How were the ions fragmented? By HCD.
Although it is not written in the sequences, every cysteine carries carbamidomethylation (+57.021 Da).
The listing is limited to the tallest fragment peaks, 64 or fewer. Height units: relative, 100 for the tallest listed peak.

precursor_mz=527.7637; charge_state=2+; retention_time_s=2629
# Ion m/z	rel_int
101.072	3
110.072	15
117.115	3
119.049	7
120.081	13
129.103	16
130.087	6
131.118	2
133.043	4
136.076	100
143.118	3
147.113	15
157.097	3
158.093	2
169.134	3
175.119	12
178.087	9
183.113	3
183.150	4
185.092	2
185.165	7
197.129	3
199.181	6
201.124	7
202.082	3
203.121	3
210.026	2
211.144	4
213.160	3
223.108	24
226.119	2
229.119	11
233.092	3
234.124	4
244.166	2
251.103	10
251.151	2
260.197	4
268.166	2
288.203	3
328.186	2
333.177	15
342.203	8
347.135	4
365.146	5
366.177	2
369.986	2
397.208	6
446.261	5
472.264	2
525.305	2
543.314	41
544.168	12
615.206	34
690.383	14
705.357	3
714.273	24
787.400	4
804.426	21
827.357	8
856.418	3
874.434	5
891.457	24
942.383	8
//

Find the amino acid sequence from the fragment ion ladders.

Given a precursor m/z of 527.7637 and a charge of 2+, the neutral mass equals 1053.513 Da.

y series | from C-terminus | start H2O + H+ (19.018):
y1 147.113: +128.095 = K
y? 333.177: +186.064 = perhaps W, or A + D, or E + G (order unknown)
y? 446.261: +113.084 = L/I
y? 543.314: +97.053 = P
y? 690.383: +147.069 = F
y? 804.426: +114.043 = N
y? 891.457: +87.031 = S
Remaining mass between the last y ion and MH+: 163.06 = Y

The b series goes from the N-terminus, and its starting value is a proton (1.007):
b2 251.103: +250.096 = perhaps S + Y (order unknown)
b3 365.146: +114.043 = N

The steps fix YSNFPL<gap 186.064>K, where a mass stands for residues that they leave open. L is written for L/I.

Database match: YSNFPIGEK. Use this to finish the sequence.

186.064: GE, 186.064 by calculation
The whole peptide comes to 1053.513 Da, against 1053.513 measured.

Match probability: 0.99
Labelled peaks: 120.081 is immonium F, 129.103 is y1-H2O, 130.087 is y1-NH3, 136.076 is immonium Y, 147.113 is y1, 183.150 is PI-CO internal, 202.082 is SN internal, 211.144 is PI internal, 223.108 is a2, 233.092 is b2-H2O, 251.103 is b2, 268.166 is PIG internal, 333.177 is y3, 347.135 is b3-H2O, 365.146 is b3, 397.208 is PIGE internal, 446.261 is y4, 525.305 is y5-H2O, 543.314 is y5, 690.383 is y6, 787.400 is y7-NH3, 804.426 is y7, 874.434 is y8-NH3, 891.457 is y8